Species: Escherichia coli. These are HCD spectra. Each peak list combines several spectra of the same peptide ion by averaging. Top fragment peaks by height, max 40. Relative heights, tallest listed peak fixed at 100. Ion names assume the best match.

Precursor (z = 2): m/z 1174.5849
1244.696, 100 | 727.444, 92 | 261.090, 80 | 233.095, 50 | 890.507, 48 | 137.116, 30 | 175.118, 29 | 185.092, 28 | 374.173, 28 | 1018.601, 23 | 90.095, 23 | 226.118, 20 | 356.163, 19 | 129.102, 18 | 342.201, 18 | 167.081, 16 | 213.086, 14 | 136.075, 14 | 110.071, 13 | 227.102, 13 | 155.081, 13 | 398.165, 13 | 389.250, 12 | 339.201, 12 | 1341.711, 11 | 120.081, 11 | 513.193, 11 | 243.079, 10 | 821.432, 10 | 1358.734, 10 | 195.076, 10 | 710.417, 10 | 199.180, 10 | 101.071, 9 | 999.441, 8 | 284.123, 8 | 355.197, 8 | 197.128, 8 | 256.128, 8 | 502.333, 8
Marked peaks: 175.118 is y1 +R | 389.250 is y3 +TI | 502.333 is y4 +L | 727.444 is y6 +PQ | 890.507 is y7 +Y | 1018.601 is y8 +K | 1244.696 is y10 +PE | 1358.734 is y11 +N | 261.090 is b2 +EM | 374.173 is b3 +L | 710.417 is y6-17 | 1341.711 is y11-17 | 243.079 is b2-18 | 356.163 is b3-18 | 233.095 is a2 | 226.118 is int. PQ | 227.102 is int. PE | 339.201 is int. PQL | 342.201 is int. LLD | 355.197 is int. PEK | 101.071 is imm(Q) | 136.075 is imm(Y)
Assignment: EMLLDAM(+57.02)ENPEKYPQLTIR
Match probability: 90%
Lower-ranked matches: EMLLDAME(+57.02)NPEKYPQLTIR 5%
Modifications: carbamidomethylation on M7 | Molecular formula: C102H166N26O33S2 | Calculated monoisotopic mass: 2347.1552 Da | Residues the ladder does not order: E1-M2, L4-E8, P10-E11, P14-Q15, T17-I18